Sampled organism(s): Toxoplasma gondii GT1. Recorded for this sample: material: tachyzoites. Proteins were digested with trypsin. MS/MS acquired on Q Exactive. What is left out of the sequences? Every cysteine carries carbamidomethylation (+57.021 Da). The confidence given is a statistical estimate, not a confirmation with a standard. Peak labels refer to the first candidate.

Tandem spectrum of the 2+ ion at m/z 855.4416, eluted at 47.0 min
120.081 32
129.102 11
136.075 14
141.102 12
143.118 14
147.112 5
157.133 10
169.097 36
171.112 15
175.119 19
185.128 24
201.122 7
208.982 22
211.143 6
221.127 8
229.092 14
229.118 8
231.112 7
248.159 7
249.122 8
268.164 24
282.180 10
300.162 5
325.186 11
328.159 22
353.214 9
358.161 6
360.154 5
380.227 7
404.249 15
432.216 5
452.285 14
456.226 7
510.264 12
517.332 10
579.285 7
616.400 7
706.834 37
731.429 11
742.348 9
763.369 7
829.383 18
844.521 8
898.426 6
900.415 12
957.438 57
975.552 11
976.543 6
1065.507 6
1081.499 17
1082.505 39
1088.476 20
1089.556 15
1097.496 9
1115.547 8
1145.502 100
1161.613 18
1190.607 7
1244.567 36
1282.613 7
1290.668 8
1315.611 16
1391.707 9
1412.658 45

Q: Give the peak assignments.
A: [(175.119, "y1 +R"), (432.216, "y4 +AAD"), (579.285, "y5 +F"), (742.348, "y6 +Y"), (829.383, "y7 +S"), (900.415, "y8 +A"), (957.438, "y9 +G"), (1088.476, "y10 +M"), (1145.502, "y11 +G"), (1244.567, "y12 +V"), (1315.611, "y13 +A"), (1412.658, "y14 +P"), (706.834, "y14++"), (763.369, "y15++ +L"), (185.128, "b2 +LA"), (157.133, "a2"), (141.102, "int. PA-CO"), (143.118, "int. AV-CO"), (169.097, "int. PA"), (171.112, "int. AV"), (211.143, "int. LP"), (268.164, "int. PAV"), (282.180, "int. ALP"), (325.186, "int. PAVG"), (456.226, "int. PAVGM"), (120.081, "immonium F"), (136.075, "immonium Y")]

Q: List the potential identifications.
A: LALPAVGMGASYFAADR
Reliability: secure, 99%

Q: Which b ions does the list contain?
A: b2.

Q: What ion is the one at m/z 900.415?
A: Peak at m/z 900.415, assigned y8: the last 8 residues (ASYFAADR), charge 1+.

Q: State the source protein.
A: Dense granule protein 7 (GRA7, O00933), residues 143 to 159.

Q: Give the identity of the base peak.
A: m/z 1145.502 is assigned as y11, that is, the last 11 residues (GMGASYFAADR), charge 1+.